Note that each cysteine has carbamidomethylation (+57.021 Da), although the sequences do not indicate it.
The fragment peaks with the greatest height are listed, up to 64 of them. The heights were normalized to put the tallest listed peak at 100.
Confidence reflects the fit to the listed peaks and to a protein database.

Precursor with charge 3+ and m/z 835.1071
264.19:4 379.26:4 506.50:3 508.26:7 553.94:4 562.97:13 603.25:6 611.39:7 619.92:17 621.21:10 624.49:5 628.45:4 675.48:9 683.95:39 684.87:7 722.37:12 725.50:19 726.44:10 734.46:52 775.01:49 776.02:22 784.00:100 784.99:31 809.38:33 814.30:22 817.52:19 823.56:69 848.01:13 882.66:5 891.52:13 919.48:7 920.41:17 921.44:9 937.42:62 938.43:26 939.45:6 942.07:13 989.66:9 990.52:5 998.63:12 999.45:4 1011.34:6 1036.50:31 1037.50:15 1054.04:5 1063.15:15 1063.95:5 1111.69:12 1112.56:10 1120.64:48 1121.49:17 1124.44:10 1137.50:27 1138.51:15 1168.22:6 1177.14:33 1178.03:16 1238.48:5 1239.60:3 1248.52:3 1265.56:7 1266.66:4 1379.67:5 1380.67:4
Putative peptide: K[Label:2H(4)]HFGEFFNLNQTVQSTIEDIK[Label:2H(4)] (99%)
PTMs: a SILAC label on K1 and a SILAC label on K21; Calculated mass: 2502.2995 Da; Mass error: +0.0 ppm; Cleavages seen: 13 of 20; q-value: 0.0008; From protein: Interferon-induced GTP-binding protein Mx2 (MX2, P20592); Protein positions: 537-557; Taxon: Homo sapiens; Measured neutral mass: 2502.299 Da; Residues the ladder does not order: K1-N8
Peak annotations: 264.19 y2, 379.26 y3, 508.26 y4, 562.97 b9^2, 619.92 b10^2, 621.21 y5, 624.49 y11-H2O^2, 683.95 b11^2, 722.37 y6, 725.50 b12-H2O^2, 734.46 b12^2, 775.01 b13-H2O^2, 784.00 b13^2, 809.38 y7, 848.01 b14^2, 891.52 b15^2, 919.48 y8-H2O, 920.41 y8-NH3, 921.44 y8-NH3 13C, 937.42 y8, 938.43 y8 13C, 942.07 b16^2 or y16-H2O^2, 989.66 b17-H2O^2, 998.63 b17^2, 1011.34 b8, 1036.50 y9, 1037.50 y9 13C, 1054.04 b18-H2O^2, 1063.15 b18^2, 1111.69 b19-H2O^2, 1120.64 b19^2, 1124.44 b9, 1137.50 y10, 1138.51 y10 13C, 1168.22 b20-H2O^2, 1177.14 b20^2, 1238.48 b10, 1239.60 b10 13C, 1248.52 y11-NH3, 1265.56 y11, 1266.66 y11 13C, 1379.67 y12, 1380.67 y12 13C

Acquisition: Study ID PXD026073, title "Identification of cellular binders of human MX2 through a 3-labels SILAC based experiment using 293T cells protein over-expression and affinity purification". Sample origin: Homo sapiens. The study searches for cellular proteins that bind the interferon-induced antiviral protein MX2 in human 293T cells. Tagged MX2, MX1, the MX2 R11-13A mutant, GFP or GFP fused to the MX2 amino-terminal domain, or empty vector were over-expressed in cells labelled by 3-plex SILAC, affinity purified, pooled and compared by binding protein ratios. Sample conditions: strain: 293T; material: cell lysate; extract: streptavidin affinity purification. Proteins were proteolysed with trypsin. The measurements were made on LTQ Orbitrap Velos. Expect fragment mass errors of up to 0.5 m/z.